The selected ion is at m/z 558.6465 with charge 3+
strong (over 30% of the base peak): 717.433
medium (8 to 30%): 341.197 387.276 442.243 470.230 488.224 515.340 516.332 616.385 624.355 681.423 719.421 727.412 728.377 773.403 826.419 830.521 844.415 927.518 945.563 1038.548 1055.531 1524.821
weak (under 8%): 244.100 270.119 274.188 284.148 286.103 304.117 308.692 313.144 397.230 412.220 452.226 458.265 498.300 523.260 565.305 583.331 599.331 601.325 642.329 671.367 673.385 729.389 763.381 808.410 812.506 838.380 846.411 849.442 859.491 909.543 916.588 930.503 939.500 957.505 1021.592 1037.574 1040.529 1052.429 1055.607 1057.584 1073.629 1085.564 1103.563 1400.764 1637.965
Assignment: IATDSLQDLTTQLVR - 0.99
Elemental formula: C71H124N20O26
Theoretical neutral mass: 1672.8996 Da
Error: +10.8 ppm
Share of listed intensity explained: 43%
Cleavages seen: 8 of 14
What each peak is:
y(2): 274.188
y(3): 387.276
y(4): 515.340
y(5): 616.385
y(5)^2+: 308.692
y(6): 717.433
y(7): 830.521
b(6): 601.325
b(7): 729.389
b(8): 844.415
b(9): 957.505
b(13): 1400.764
y(4)-NH3: 498.300
y(7)-H2O: 812.506
y(9)-H2O: 1055.607
b(5)-H2O: 470.230
b(9)-H2O: 939.500
b(10)-H2O: 1040.529
int TDS: 304.117

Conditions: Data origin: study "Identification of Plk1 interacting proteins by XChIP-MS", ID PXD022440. The material is from Xenopus laevis. Conditions of this sample: material: chromatin immunoprecipitate from sperm nuclei replicated in egg extract; extract: formaldehyde cross-linked chromatin immunoprecipitation, in-gel tryptic digest. Digestion was done with trypsin. MS/MS acquired on TripleTOF 4600.